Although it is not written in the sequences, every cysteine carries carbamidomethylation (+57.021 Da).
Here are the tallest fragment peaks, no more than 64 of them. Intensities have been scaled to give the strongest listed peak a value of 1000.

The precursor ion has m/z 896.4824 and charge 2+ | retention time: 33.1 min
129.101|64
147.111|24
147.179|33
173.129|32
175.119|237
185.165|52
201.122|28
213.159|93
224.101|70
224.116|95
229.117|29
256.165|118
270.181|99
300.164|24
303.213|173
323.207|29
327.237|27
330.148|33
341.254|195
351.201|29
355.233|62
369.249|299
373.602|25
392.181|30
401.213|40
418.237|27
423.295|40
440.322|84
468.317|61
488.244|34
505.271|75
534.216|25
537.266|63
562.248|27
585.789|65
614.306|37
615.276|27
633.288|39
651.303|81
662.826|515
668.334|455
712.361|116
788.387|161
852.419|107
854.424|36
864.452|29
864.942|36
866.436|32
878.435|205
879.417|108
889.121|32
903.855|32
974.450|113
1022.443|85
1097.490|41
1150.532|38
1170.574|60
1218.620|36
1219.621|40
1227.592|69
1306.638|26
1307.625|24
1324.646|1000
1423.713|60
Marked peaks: y13 1324.646 | y13^2+ 662.826 | b4 369.249 | y1 175.119 | a4 341.254 | y2 303.213 | y7 788.387 | internal-VGV 256.165 | y14^2+ 712.361 | y9 974.450 | b3 270.181 | b2 213.159 | a5 440.322 | y4 505.271 | y12 1227.592 | y11^2+ 585.789 | y10^2+ 537.266 | internal-VGVV 355.233 | b5 468.317 | y14 1423.713 | y11 1170.574 | a2 185.165 | y3-NH3 401.213 | y12^2+ 614.306 | y4-NH3 488.244 | internal-VPGP 351.201 | y3 418.237 | y13-H2O 1306.638 | y13-NH3 1307.625
Candidates, best first:
#1 LVGVVPGPVGEPADSDKR (0.99)
Mods: none | Elemental formula: C78H130N22O26 | Calculated mass: 1790.9527 Da | Intensity explained: 66% | Protein's organism: Homo sapiens | Neutral mass: 1790.950 Da | Order taken from the database: L1-V2, G10-E11, P12-D14

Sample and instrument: The sample originates from Homo sapiens. Recorded for this sample: material: right atrium biopsy; clinical group: mitral valve regurgitation; fraction: 3. Proteins were digested with trypsin. MS/MS on Q Exactive, fragmentation by HCD.